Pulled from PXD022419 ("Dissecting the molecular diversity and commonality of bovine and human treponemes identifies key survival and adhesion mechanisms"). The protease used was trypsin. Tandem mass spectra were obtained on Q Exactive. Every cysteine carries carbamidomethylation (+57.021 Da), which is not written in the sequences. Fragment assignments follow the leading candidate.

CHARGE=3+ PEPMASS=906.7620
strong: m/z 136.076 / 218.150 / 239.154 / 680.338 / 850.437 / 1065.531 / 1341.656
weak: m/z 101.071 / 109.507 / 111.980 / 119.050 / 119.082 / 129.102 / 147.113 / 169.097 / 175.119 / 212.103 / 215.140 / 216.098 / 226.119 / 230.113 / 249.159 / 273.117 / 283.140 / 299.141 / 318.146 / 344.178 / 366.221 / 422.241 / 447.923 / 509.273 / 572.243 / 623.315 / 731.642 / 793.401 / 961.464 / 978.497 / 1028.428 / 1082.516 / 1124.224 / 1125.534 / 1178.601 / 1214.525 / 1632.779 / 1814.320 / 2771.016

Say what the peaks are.
m/z 101.071: imm Q
m/z 129.102: y1-18
m/z 136.076: imm Y
m/z 147.113: y1
m/z 169.097: internal PA
m/z 212.103: b2-18
m/z 216.098: internal SQ
m/z 218.150: y2
m/z 226.119: internal GPA
m/z 230.113: b2
m/z 273.117: internal SGQ
m/z 283.140: internal GGPA
m/z 422.241: y4
m/z 509.273: y5
m/z 623.315: y6
m/z 680.338: y7
m/z 850.437: y9
m/z 961.464: y10-17
m/z 978.497: y10
m/z 1028.428: b11-18
m/z 1065.531: y11
m/z 1178.601: y12
m/z 1214.525: b13

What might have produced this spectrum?
TQDDSGQTVGGPAYYISQGLGNSGFAK, probability 0.99